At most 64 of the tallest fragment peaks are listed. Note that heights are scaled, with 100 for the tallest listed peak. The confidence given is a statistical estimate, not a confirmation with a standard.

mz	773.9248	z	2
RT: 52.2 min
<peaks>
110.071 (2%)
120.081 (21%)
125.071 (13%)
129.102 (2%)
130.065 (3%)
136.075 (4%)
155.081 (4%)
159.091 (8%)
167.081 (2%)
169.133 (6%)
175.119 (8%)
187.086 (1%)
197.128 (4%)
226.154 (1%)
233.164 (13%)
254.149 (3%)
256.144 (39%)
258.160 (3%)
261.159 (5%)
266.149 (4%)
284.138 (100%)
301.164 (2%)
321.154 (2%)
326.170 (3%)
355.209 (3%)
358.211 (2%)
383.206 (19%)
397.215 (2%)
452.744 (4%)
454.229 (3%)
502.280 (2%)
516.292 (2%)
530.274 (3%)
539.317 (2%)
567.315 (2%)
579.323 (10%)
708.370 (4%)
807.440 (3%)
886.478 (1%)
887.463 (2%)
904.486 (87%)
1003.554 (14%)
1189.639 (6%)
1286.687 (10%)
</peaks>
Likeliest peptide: FLPWVPVEAGIYR (0.99)
Modifications: none
Theoretical neutral mass: 1545.8344 Da
Error: +0.4 ppm
Measured neutral mass: 1545.835 Da
Specificity: one end was not made by the enzyme
Order not shown by the fragments: F1-L2, A9-Y12
Identified fragments:
<peaks>
110.071 (2%) [n/a]
120.081 (21%) [imm F]
125.071 (13%) [n/a]
129.102 (2%) [n/a]
130.065 (3%) [n/a]
136.075 (4%) [imm Y]
155.081 (4%) [n/a]
159.091 (8%) [imm W]
167.081 (2%) [n/a]
169.133 (6%) [internal VP-CO]
175.119 (8%) [y1]
187.086 (1%) [n/a]
197.128 (4%) [internal VP]
226.154 (1%) [n/a]
233.164 (13%) [a2]
254.149 (3%) [n/a]
256.144 (39%) [internal PW-CO]
258.160 (3%) [n/a]
261.159 (5%) [b2]
266.149 (4%) [n/a]
284.138 (100%) [internal PW]
301.164 (2%) [n/a]
321.154 (2%) [y2-NH3]
326.170 (3%) [internal PVE]
355.209 (3%) [n/a]
358.211 (2%) [b3]
383.206 (19%) [internal PWV]
397.215 (2%) [n/a]
452.744 (4%) [y8^2]
454.229 (3%) [internal PVEAG]
502.280 (2%) [y9^2]
516.292 (2%) [n/a]
530.274 (3%) [n/a]
539.317 (2%) [n/a]
567.315 (2%) [internal PVEAGI]
579.323 (10%) [y5]
708.370 (4%) [y6]
807.440 (3%) [y7]
886.478 (1%) [y8-H2O]
887.463 (2%) [y8-NH3]
904.486 (87%) [y8]
1003.554 (14%) [y9]
1189.639 (6%) [y10]
1286.687 (10%) [y11]
</peaks>

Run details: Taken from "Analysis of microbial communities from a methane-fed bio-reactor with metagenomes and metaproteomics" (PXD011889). Experimental condition: organism: bioreactor microbial community (Methylocystis, Pseudoxanthomonas, Meiothermus); treatment: methane with selenate as electron acceptor. For digestion, trypsin was used. Instrument = Q Exactive Plus; fragmentation = HCD.